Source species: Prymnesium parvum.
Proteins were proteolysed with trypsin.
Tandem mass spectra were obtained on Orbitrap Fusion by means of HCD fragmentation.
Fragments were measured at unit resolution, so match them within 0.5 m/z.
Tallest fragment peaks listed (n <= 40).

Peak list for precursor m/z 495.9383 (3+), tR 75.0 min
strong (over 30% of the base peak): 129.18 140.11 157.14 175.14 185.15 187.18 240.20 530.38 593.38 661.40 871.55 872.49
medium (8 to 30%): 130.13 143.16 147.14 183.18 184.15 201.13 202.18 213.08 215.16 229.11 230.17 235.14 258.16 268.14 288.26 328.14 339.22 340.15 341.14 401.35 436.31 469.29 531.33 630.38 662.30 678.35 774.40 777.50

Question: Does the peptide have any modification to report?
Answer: No modifications to list.

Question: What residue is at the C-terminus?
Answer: That is arginine (R).

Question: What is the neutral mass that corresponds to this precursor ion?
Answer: The calculation (m/z − 1.00728) × 3 returns 1484.793 Da.

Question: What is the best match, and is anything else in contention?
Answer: QTGAEKPLMEILR (prob. 98%)

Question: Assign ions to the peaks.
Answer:
| m/z | ion |
|---|---|
| 175.14 | y1 |
| 288.26 | y2 |
| 401.35 | y3 |
| 530.38 | y4 |
| 661.40 | y5 |
| 774.40 | y6 |
| 871.55 | y7 |
| 436.31 | y7++ |
| 157.14 | y1-H2O |
| 213.08 | b2-NH3 |
| 340.15 | b4-H2O |
| 469.29 | b5-H2O |
| 202.18 | a2 |
| 531.33 | y4 13C |
| 662.30 | y5 13C |
| 872.49 | y7 13C |

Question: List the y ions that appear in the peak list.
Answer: y1, y2, y3, y4, y5, y6 and y7.

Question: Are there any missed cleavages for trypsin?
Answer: None present.

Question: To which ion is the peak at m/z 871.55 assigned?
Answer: The ion y7 gives the peak at m/z 871.55; it corresponds to the last 7 residues (PLMEILR), charge 1+.